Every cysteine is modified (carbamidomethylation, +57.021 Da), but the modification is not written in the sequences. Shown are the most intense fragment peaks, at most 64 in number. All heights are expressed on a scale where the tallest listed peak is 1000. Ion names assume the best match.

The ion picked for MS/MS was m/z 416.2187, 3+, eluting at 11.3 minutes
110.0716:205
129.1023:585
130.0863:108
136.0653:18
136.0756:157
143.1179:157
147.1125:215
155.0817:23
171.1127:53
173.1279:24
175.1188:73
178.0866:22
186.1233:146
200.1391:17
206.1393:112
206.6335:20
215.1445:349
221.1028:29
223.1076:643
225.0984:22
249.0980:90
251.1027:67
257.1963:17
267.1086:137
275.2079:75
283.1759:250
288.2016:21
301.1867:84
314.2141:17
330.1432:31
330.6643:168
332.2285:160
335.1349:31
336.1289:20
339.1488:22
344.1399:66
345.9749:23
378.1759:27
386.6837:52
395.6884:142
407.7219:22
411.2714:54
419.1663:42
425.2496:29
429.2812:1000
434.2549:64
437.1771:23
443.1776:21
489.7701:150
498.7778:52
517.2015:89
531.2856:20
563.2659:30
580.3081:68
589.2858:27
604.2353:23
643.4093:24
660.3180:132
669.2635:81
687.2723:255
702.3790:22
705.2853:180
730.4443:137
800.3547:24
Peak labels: [(147.1125, "y1 +K"), (275.2079, "y2 +K"), (332.2285, "y3 +G"), (429.2812, "y4 +P"), (215.1445, "y4^2"), (643.4093, "y6 +TL"), (730.4443, "y7 +S"), (434.2549, "y8^2 +H"), (498.7778, "y9^2 +E"), (580.3081, "y10^2 +Y"), (251.1027, "b2 +SY"), (517.2015, "b4 +EH"), (604.2353, "b5 +S"), (705.2853, "b6 +T"), (129.1023, "y1-H2O"), (130.0863, "y1-NH3"), (257.1963, "y2-H2O"), (411.2714, "y4-H2O"), (206.6335, "y4-NH3^2"), (425.2496, "y8-H2O^2"), (489.7701, "y9-H2O^2"), (687.2723, "b6-H2O"), (344.1399, "b6-H2O^2"), (800.3547, "b7-H2O"), (223.1076, "a2"), (155.0817, "internal PG"), (186.1233, "internal GK"), (225.0984, "internal HS"), (249.0980, "internal EH-H2O"), (267.1086, "internal EH"), (283.1759, "internal PGK"), (110.0716, "imm(H)"), (136.0756, "imm(Y)")]
Peptide: SYEHSTLPGKK, confident
Modifications: none
Elemental formula: C55H87N15O18
Theoretical neutral mass: 1245.6354 Da
Explained intensity: 78%
Bond coverage: 10 of 10
Source protein: Elongation factor 1-beta (A0A7M7G5E6)
Residues: 61-71
Protein's organism: Nasonia vitripennis

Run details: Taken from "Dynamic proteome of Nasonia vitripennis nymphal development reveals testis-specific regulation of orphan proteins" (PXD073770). Sample origin: Nasonia vitripennis. Digestion was done with trypsin. Tandem mass spectra were obtained on Q Exactive HF.